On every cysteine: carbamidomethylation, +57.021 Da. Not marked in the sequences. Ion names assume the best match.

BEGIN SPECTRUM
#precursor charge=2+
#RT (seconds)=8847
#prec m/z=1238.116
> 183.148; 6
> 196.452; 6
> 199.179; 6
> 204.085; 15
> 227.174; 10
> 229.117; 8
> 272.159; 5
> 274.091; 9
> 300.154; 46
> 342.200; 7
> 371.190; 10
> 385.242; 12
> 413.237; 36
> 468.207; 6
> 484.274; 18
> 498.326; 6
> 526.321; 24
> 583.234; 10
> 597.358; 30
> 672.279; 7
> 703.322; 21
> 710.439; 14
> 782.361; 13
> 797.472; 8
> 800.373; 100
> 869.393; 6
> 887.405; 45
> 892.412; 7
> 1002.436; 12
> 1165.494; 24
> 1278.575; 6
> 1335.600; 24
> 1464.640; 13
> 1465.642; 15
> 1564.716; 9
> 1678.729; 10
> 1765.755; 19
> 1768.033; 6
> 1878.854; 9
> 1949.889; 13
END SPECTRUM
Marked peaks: 800.373 [y8] | 300.154 [b3] | 887.405 [y9] | 413.237 [b4] | 597.358 [b6] | 1165.494 [y11] | 526.321 [b5] | 1335.600 [y13] | 703.322 [y7] | 1765.755 [y17] | 1465.642 [y14 M+1] | 710.439 [b7] | 1949.889 [y19] | 1464.640 [y14] | 782.361 [y15^2] | 385.242 [a4] | 1002.436 [y10] | 1678.729 [y16] | 583.234 [internal-PPGTDD] | 227.174 [internal-LL] | 1878.854 [y18] | 797.472 [b8] | 229.117 [internal-DL] | 342.200 [internal-DLL] | 869.393 [y9-18] | 1278.575 [y12] | 468.207 [internal-PPGTD] | 199.179 [internal-LL-28] | 498.326 [a5] | 272.159 [a3]
Best match: ADLLIALSDVEGLYDSPPGTDDAK (secure, 99%)
Modifications: none
Elemental formula: C108H171N25O41
Monoisotopic mass: 2474.2064 Da
Matched intensity: 86%
Stretches of unproven order: A1-L3, P18-K24

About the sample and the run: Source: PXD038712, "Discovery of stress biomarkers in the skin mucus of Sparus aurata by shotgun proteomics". The sample was prepared from Sparus aurata. Conditions of this sample: material: skin mucus; treatment: hypoxia. Digestion: trypsin. Data acquired on Q Exactive.